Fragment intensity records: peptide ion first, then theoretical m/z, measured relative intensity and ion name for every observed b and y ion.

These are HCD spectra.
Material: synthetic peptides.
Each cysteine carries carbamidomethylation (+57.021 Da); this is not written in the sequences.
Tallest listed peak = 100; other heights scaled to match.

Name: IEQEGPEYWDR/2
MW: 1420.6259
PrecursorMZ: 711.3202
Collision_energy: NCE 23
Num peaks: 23
175.119 11 y1
243.134 57 b2
290.146 19 y2
371.193 44 b3
433.196 6 y6^2
461.706 8 y7^2
476.225 36 y3
500.235 36 b4
526.228 3 y8^2
557.257 16 b5
590.257 100 y9^2
639.289 27 y4
654.778 18 y10^2
768.331 3 y5
783.352 4 b7
865.384 52 y6
922.405 97 y7
946.415 4 b8
1051.448 51 y8
1132.495 2 b9
1179.506 35 y9
1247.521 2 b10
1308.549 5 y10

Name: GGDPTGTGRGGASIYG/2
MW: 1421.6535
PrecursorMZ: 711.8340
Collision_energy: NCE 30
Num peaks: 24
115.050 2 b2
230.077 9 b3
239.103 100 y2
327.130 4 b4
352.187 2 y3
428.178 6 b5
469.738 3 y10^2
485.199 3 b6
492.728 1 b12^2
536.244 14 b13^2
586.247 6 b7
592.786 14 b14^2
597.299 24 y13^2
674.318 4 b15^2
799.369 4 b9
837.421 12 y9
913.412 3 b11
938.469 7 y10
984.449 9 b12
995.490 20 y11
1071.481 26 b13
1096.538 11 y12
1184.565 46 b14
1193.591 6 y13

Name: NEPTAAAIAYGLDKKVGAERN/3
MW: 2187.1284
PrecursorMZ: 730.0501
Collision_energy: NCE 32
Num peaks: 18
133.061 82 y1
244.093 100 b2
341.146 7 b3
451.264 6 y8^2
546.263 17 y5
645.331 19 y6
675.362 31 y12^2
710.881 30 y13^2
767.423 29 y14^2
773.426 9 y7
802.941 42 y15^2
838.460 34 y16^2
873.979 40 y17^2
901.521 17 y8
924.502 43 y18^2
973.029 71 y19^2
1186.654 15 y11
1349.717 8 y12

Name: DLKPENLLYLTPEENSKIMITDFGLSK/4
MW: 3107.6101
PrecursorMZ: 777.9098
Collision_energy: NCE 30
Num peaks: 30
147.113 11 y1
229.118 9 b2
234.145 14 y2
347.229 4 y3
357.213 4 b3
404.250 11 y4
405.721 9 b7^2
462.263 12 b8^2
543.795 9 b9^2
551.319 27 y5
603.641 20 y16^3
637.324 4 y17^3
650.861 7 b11^2
666.346 11 y6
670.368 4 y12^2
697.352 32 b6
767.393 23 y7
791.911 7 y14^2
810.436 54 b7
853.440 4 b22^3
856.432 4 y15^2
880.477 18 y8
904.959 100 y16^2
923.520 43 b8
955.482 43 y17^2
1011.518 25 y9
1012.024 20 y18^2
1086.583 29 b9
1093.556 21 y19^2
1124.602 12 y10

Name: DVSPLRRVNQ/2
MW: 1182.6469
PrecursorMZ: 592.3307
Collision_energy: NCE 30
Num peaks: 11
147.076 35 y1
215.103 8 b2
261.119 3 y2
302.135 3 b3
412.741 5 b7^2
441.767 4 y7^2
462.275 2 b8^2
485.283 7 y8^2
516.289 2 y4
519.296 11 b9^2
534.817 100 y9^2